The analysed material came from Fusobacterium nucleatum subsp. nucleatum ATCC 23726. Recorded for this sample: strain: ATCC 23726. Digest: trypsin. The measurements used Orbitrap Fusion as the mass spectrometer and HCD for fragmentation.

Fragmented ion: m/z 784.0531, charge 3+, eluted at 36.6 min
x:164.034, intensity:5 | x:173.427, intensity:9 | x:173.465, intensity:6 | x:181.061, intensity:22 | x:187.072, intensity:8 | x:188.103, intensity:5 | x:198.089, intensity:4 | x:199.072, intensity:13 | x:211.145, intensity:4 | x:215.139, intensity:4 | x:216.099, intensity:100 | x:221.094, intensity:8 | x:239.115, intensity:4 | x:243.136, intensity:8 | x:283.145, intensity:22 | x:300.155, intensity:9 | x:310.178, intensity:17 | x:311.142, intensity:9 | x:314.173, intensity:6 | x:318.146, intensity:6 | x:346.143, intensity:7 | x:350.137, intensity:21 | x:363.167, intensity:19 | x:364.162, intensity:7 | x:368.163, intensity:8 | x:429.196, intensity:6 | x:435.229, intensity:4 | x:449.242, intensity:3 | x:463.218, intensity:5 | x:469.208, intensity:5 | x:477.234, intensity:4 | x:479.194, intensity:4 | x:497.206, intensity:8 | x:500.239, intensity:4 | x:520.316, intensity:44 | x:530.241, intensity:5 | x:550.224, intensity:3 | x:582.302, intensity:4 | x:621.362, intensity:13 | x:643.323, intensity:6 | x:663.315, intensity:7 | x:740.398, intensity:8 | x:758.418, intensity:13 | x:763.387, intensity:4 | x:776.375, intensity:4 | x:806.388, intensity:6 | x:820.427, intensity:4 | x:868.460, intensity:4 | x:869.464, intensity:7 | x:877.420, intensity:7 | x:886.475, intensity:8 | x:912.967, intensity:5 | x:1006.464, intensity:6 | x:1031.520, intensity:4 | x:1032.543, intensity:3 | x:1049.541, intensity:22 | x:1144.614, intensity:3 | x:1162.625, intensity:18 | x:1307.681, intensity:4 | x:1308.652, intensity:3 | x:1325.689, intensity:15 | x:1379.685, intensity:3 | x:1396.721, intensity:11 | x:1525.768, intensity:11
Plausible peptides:
* SQFYGEIEAYLYQHTPLYK | 99%
Modifications: none
Chemical formula: C112H156N24O32
Calculated mass: 2349.1317 Da
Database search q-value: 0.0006
Organism: Fusobacterium nucleatum
Order taken from the database: S1-Q2, G5-I7, P16-L17, Y18-K19
Fragment ions:
internal GE	187.07
a2	188.10
b2-H2O	198.09
b2-NH3	199.07
internal PL	211.15
internal EI-CO	215.14
b2	216.10
internal YG	221.09
internal HT	239.12
internal EI	243.14
internal GEI	300.16
y2	310.18
internal IEA	314.17
b3-NH3	346.14
internal YGE	350.14
b3	363.17
internal FYG	368.16
internal GEIE	429.20
y7-NH3++	435.23
internal YGEI	463.22
internal IEAY	477.23
internal FYGE	497.21
y4	520.32
y5	621.36
y6-H2O	740.40
y6	758.42
y12++	763.39
y7-H2O	868.46
y7-NH3	869.46
y7	886.48
y15++	912.97
y8-H2O	1031.52
y8	1049.54
y9-H2O	1144.61
y9	1162.63
y10-H2O	1307.68
y10-NH3	1308.65
y10	1325.69
y11-NH3	1379.69
y11	1396.72
y12	1525.77